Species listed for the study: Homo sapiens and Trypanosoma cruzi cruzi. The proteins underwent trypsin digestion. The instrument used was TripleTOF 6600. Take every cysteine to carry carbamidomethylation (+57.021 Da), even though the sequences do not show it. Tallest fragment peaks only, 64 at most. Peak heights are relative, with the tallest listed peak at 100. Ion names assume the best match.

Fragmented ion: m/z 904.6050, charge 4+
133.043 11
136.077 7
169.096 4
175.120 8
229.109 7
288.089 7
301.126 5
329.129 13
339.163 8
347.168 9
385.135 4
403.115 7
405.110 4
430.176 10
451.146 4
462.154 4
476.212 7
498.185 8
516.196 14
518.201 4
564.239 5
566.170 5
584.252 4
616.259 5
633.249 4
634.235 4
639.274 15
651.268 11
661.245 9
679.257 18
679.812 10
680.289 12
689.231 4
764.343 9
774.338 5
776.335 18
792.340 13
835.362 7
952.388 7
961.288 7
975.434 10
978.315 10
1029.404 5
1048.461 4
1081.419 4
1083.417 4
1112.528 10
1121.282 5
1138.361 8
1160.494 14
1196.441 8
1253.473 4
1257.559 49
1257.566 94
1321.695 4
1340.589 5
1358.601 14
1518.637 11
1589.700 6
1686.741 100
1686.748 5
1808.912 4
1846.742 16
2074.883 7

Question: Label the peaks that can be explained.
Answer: [(175.120, "y1 +R"), (347.168, "y3 +GD"), (476.212, "y4 +E"), (639.274, "y5 +Y"), (776.335, "y6 +H"), (975.434, "y8 +AQ"), (1160.494, "y10 +GQ"), (1257.559, "y11 +P"), (1358.601, "y12 +T"), (679.812, "y12²⁺"), (1518.637, "y13 +C"), (1589.700, "y14 +A"), (1686.741, "y15 +P"), (1846.742, "y16 +C"), (616.259, "y16³⁺"), (2074.883, "y18 +NN"), (516.196, "b5"), (679.257, "b6 +Y"), (792.340, "b7 +L"), (952.388, "b8 +C"), (1081.419, "b9 +E"), (1196.441, "b10 +D"), (1253.473, "b11 +G"), (1340.589, "y12-H2O"), (835.362, "y15-NH3²⁺"), (1029.404, "y18-NH3²⁺"), (498.185, "b5-H2O"), (661.245, "b6-H2O"), (774.338, "b7-H2O"), (651.268, "a6"), (169.096, "int PA"), (329.129, "int CPA"), (405.110, "int CED"), (430.176, "int HYE"), (451.146, "int DGDY"), (584.252, "int PACTPG"), (133.043, "C(cam) immonium"), (136.077, "Y immonium")]

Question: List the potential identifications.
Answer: LDDGDYLCEDGCQNNCPACTPGQAQHYEGDR (confidence 0.99)

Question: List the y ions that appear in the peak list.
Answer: y1, y3, y4, y5, y6, y8, y10, y11, y12, y13, y14, y15, y16 and y18.

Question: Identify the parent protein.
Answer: IgGFc-binding protein (FCGBP, Q9Y6R7, Homo sapiens), residues 642 to 672.

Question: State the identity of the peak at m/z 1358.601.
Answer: You are looking at y12 at m/z 1358.601, which corresponds to the last 12 residues (TPGQAQHYEGDR), charge 1+.